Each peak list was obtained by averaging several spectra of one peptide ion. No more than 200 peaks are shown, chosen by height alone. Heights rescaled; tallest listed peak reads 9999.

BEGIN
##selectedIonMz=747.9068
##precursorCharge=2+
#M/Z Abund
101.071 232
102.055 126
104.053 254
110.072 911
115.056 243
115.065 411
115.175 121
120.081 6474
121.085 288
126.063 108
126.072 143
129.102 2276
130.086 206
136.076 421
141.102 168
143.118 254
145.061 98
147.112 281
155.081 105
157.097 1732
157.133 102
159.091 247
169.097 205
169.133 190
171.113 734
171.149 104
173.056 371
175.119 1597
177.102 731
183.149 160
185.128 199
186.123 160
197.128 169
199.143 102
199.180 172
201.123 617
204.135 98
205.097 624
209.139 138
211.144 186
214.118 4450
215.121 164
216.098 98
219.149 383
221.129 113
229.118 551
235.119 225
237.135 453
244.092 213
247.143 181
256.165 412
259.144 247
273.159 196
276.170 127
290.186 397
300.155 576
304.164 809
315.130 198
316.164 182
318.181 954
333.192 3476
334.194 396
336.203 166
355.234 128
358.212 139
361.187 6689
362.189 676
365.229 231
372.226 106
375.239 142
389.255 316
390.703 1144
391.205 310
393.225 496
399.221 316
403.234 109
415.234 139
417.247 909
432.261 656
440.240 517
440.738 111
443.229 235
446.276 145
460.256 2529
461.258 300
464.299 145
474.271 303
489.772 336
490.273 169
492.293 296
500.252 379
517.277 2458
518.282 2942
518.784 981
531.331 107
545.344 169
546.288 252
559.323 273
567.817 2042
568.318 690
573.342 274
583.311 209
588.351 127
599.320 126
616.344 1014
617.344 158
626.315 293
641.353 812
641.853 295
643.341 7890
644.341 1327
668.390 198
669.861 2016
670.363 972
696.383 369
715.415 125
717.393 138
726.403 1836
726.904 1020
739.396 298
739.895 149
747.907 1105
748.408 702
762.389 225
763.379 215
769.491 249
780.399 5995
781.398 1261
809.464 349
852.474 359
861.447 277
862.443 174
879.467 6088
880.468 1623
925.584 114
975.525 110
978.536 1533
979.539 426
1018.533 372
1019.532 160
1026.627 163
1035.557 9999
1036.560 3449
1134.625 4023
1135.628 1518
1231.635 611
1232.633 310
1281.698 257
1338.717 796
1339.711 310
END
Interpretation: [Carbamyl]-IGFVGVVHPELER, probability 0.99
Mods: carbamylation on the N-terminus
Elemental formula: C68H107N19O19
Matched intensity: 84%
Protein match: Phenylalanine--tRNA ligase beta subunit (pheT, P07395)
Protein positions: 659-671
Protein's organism: Escherichia coli
Labelled peaks: 102.06 imm E, 110.07 imm H, 120.08 imm F, 121.09 imm F iso1, 129.10 a1, 157.10 b1, 171.15 int. VV-28, 175.12 y1, 177.10 int. GF-28, 186.12 a2, 199.14 int. VV, 205.10 int. GF, 209.14 int. VH-28, 214.12 b2, 215.12 b2 iso1, 219.15 int. FV-28, 235.12 int. HP, 237.14 int. VH, 247.14 int. FV, 256.17 int. VGV, 304.16 y2, 333.19 a3, 334.19 a3 iso1, 336.20 int. VVH, 355.23 int. VGVV, 361.19 b3, 362.19 b3 iso1, 390.70 y6^2+, 391.21 y6^2+ iso1, 393.23 int. GVVH, 403.23 int. FVGV, 417.25 y3, 432.26 a4, 440.24 y7^2+, 440.74 y7^2+ iso1, 460.26 b4, 461.26 b4 iso1, 489.77 y8^2+, 490.27 y8^2+ iso1, 517.28 b5, 518.28 y9^2+, 518.78 y9^2+ iso1, 546.29 y4, 567.82 y10^2+, 568.32 y10^2+ iso1, 588.35 a6, 616.34 b6, 617.34 b6 iso1, 626.32 y5-17, 641.35 y11^2+, 641.85 y11^2+ iso1, 643.34 y5, 644.34 y5 iso1, 669.86 y12^2+, 670.36 y12^2+ iso1, 715.42 b7, 739.40 prec-17^2+, 739.90 prec-17^2+ iso1, 747.91 prec^2+, 748.41 prec^2+ iso1, 762.39 y6-18, 763.38 y6-17, 780.40 y6, 781.40 y6 iso1, 852.47 b8, 879.47 y7, 880.47 y7 iso1, 978.54 y8, 979.54 y8 iso1, 1018.53 y9-17, 1019.53 y9-17 iso1, 1035.56 y9, 1036.56 y9 iso1, 1134.63 y10, 1135.63 y10 iso1, 1281.70 y11, 1338.72 y12, 1339.71 y12 iso1

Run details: Sample species: Escherichia coli. Fragmentation mode: HCD.